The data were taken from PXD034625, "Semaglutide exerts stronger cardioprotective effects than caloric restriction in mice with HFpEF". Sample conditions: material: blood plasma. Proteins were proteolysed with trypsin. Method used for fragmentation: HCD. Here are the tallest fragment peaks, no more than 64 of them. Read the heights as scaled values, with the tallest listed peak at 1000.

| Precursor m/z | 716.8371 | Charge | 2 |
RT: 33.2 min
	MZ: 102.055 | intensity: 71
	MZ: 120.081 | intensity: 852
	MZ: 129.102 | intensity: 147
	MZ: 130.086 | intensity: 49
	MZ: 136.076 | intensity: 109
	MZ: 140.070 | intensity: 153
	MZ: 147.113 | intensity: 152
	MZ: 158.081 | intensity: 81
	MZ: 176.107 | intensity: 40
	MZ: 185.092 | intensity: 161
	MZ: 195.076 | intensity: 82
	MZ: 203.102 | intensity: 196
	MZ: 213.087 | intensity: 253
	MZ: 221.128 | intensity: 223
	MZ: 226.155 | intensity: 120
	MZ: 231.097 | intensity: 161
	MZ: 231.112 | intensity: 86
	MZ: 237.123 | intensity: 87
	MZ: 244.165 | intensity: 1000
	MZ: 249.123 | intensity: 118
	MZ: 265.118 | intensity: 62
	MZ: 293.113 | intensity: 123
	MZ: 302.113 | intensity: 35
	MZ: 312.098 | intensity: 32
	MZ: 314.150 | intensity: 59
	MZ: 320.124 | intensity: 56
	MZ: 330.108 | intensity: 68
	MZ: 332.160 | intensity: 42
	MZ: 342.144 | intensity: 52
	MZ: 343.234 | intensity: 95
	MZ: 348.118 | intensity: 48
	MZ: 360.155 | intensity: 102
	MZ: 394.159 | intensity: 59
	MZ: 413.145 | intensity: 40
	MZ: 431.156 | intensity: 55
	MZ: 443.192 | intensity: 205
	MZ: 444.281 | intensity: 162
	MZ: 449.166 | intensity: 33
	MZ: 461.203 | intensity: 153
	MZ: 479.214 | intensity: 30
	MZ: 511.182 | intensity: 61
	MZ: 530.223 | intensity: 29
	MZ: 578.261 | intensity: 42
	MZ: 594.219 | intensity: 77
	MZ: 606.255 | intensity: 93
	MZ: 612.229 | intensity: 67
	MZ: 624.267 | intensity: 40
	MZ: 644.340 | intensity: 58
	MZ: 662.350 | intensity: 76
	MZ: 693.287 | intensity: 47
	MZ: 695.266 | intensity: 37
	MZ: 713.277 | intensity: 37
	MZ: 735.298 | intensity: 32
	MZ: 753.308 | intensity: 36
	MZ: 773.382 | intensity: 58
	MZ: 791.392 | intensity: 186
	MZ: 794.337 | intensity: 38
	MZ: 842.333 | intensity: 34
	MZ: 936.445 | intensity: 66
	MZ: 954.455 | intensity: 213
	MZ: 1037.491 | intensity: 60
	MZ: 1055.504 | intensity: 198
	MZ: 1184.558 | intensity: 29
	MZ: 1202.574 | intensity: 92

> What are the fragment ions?
y1 +K 147.113
y2 +P 244.165
y3 +V 343.234
y4 +T 444.281
y5 +W(+31.99) 662.350
y6 +E 791.392
y7 +Y 954.455
y8 +T 1055.504
y9 +F 1202.574
b2 +ET 231.097
b4 +FT 479.214
y1-H2O 129.102
y1-NH3 130.086
y2-H2O 226.155
y5-H2O 644.340
y6-H2O 773.382
y7-H2O 936.445
y8-H2O 1037.491
y9-H2O 1184.558
b2-H2O 213.087
b3-H2O 360.155
b4-H2O 461.203
b5-H2O 624.267
b6-H2O 753.308
a1 102.055
a2 203.102
internal TF-CO 221.128
internal TF-H2O 231.112
internal TY-CO 237.123
internal TF 249.123
internal TY 265.118
internal YE 293.113
internal W(+31.99)T-H2O 302.113
internal W(+31.99)T 320.124
internal EW(+31.99)-H2O 330.108
internal EW(+31.99) 348.118
internal TYE 394.159
internal EW(+31.99)T-H2O 431.156
internal EW(+31.99)T 449.166
internal YEW(+31.99) 511.182
internal TYEW(+31.99) 612.229
imm F 120.081
imm Y 136.076

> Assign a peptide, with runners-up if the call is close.
1. ETFTYEW(+31.99)TVPK - 90%